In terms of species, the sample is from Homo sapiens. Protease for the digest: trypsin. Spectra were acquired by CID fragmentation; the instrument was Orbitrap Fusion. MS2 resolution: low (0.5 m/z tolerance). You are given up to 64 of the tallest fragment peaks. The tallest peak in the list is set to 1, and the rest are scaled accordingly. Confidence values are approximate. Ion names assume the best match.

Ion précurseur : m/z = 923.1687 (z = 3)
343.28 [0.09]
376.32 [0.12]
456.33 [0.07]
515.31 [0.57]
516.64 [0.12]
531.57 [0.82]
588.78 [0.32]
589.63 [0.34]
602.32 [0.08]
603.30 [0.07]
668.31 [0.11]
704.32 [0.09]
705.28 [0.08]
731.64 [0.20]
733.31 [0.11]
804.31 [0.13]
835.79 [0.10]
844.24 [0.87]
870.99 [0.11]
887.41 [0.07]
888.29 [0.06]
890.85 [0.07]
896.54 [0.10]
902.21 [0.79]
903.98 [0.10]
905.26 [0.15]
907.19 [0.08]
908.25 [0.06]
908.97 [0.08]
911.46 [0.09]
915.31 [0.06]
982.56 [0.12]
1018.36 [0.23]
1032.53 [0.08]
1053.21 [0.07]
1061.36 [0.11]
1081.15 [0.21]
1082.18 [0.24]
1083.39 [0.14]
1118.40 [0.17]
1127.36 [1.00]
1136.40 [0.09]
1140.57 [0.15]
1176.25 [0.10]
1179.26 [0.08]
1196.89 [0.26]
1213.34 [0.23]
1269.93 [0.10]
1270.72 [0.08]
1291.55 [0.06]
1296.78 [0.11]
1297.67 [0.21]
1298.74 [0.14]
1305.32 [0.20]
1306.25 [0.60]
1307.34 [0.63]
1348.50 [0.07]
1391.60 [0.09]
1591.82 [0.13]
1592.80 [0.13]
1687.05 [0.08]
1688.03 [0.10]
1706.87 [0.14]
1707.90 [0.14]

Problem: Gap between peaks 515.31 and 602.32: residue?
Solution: Delta = 87.01; match: serine (S) (residue mass 87.03).

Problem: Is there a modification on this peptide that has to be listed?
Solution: Yes. To be listed: a TMT 6/10/11-plex tag on the N-terminus, a TMT 6/10/11-plex tag on K15 and a TMT 6/10/11-plex tag on K19.

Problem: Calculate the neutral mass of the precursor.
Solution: From (m/z − 1.00728) × 3 we get 2766.484 Da.

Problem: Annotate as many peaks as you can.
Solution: 1127.36 y16 2+, 844.24 y11 2+, 531.57 y5 2+, 1306.25 b10, 515.31 b3, 589.63 b9 2+, 588.78 y6 2+, 1196.89 b18 2+, 1018.36 y14 2+, 1213.34 y18 2+, 731.64 y9 2+, 1140.57 b17 2+, 1707.90 b14 isotope, 1706.87 b14, 804.31 b6, 1592.80 b13 isotope, 1591.82 b13, 376.32 y1, 982.56 y13 2+, 733.31 b5, 1688.03 y11 isotope, 343.28 b1, 704.32 y4, 1687.05 y11, 1032.53 b15 2+, 602.32 b4, 1291.55 y7

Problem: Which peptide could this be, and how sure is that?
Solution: [+229.1629]-LGDSMANYPQGLDDK[+229.1629]TNIK[+229.1629] [0.99]

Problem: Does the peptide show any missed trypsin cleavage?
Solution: Yes, 1: after K15.

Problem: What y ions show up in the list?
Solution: y1, y4, y5, y6, y7, y9, y11, y13, y14, y16 and y18.